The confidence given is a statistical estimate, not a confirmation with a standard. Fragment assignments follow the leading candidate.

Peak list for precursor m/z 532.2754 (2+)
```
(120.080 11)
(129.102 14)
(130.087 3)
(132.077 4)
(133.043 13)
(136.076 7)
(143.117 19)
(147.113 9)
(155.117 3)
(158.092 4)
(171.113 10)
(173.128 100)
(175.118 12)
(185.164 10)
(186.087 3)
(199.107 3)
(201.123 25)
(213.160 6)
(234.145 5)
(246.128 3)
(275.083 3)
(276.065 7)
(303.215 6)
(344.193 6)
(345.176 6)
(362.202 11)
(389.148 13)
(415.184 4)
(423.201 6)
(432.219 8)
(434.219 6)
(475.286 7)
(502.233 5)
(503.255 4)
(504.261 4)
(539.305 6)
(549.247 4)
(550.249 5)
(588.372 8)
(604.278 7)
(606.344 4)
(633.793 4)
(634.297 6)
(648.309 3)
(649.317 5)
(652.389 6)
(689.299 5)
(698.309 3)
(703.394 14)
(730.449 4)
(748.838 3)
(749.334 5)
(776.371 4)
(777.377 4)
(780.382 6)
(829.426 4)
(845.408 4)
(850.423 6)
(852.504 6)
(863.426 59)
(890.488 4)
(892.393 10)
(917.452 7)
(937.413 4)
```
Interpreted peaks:
129.10	y1-H2O
130.09	y1-NH3
133.04	C(cam) immonium
147.11	y1
173.13	a2
201.12	b2
234.15	y2
276.07	int(C[Carbamidomethyl]D)
344.19	y3-H2O
345.18	y3-NH3
362.20	y3
389.15	int(C[Carbamidomethyl]DL)
432.22	y7²⁺
475.29	y4
502.23	int(C[Carbamidomethyl]DLI)
588.37	y5
703.39	y6
845.41	y7-H2O
863.43	y7
917.45	b8
Assignment: TVC[Carbamidomethyl]DLIQSK
Match confidence: confident, 99%
Modifications: carbamidomethylation on C3; Molecular formula: C44H78N12O16S; Share of listed intensity explained: 57%; Backbone bonds with an ion: 7 of 8; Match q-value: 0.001; Termini: one end was not made by the enzyme; Stretches of unproven order: T1-V2

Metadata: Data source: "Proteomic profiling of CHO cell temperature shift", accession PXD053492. In terms of species, the sample is from Cricetulus griseus. Proteins were cut into peptides with trypsin. The fragmentation method was HCD, and the measurements were made on Orbitrap Eclipse.